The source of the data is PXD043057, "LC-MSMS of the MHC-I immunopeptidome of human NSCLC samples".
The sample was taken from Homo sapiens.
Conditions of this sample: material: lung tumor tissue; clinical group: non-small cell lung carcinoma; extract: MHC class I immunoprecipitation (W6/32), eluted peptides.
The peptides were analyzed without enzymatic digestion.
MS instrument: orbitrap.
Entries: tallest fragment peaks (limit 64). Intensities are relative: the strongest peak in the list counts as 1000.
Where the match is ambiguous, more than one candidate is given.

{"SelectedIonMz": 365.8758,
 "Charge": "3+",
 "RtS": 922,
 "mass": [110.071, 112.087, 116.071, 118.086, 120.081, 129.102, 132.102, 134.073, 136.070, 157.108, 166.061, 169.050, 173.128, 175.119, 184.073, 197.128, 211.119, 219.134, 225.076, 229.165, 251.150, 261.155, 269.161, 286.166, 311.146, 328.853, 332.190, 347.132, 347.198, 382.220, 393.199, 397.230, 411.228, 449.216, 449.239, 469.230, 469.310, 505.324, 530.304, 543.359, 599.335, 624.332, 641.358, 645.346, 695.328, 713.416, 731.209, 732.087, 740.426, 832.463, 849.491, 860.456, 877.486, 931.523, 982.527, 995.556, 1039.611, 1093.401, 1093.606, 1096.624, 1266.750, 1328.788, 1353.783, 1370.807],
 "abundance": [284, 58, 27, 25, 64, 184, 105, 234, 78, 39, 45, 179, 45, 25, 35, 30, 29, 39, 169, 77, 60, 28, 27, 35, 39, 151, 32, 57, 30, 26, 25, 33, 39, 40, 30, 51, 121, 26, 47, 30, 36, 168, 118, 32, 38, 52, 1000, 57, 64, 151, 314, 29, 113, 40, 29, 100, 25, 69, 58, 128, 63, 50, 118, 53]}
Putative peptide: RRRGDVHSL - 99%
PTMs: none | Chemical formula: C44H78N20O13 | Monoisotopic mass: 1094.6057 Da | Precursor mass error: -0.1 ppm | Species: Homo sapiens | Precursor neutral mass: 1094.606 Da
Interpreted peaks: 110.071 = imm(H), 112.087 = imm(R-NH3), 132.102 = y1, 157.108 = b2++, 219.134 = y2, 469.310 = b3, 624.332 = b5-NH3, 641.358 = b5, 740.426 = b6, 849.491 = a7, 860.456 = b7-NH3, 877.486 = b7